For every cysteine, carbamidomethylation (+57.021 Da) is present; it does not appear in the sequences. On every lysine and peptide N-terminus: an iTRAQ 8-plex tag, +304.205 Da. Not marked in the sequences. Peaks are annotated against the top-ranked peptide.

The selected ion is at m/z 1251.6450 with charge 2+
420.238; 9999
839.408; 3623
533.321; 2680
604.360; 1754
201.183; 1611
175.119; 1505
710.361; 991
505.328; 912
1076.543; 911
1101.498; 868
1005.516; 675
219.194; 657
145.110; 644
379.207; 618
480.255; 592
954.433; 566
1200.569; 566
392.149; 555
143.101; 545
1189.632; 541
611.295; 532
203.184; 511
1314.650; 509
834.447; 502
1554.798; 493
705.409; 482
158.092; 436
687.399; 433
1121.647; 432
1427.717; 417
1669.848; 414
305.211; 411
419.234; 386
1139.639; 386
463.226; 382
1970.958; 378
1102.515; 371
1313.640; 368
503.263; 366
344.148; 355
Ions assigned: {"158.092": "y1-NH3", "175.119": "y1", "305.211": "whole tag", "379.207": "y3", "420.238": "b1", "463.226": "y4-NH3", "480.255": "y4", "505.328": "a2", "533.321": "b2", "604.360": "b3", "611.295": "y5", "687.399": "b4-H2O", "705.409": "b4", "710.361": "y6", "834.447": "b5", "839.408": "y7", "954.433": "y8", "1005.516": "b7", "1076.543": "b8", "1101.498": "y9", "1189.632": "b9", "1200.569": "y10", "1313.640": "y11", "1314.650": "y11 M+1", "1554.798": "y14"}
Proposed peptide: DLATENGALLVFDEVMTGFR 0.99
PTMs: only the fixed ones; Molecular formula: C104[13C]7H176N27[15N]O35S; Matched intensity: 80%; Cleavages seen: 18 of 19; Observed mass: 2501.275 Da

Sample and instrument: Sample species: Phaeodactylum tricornutum. Sample conditions: material: cells. Protease used: trypsin. Spectrometer: LTQ Orbitrap Velos.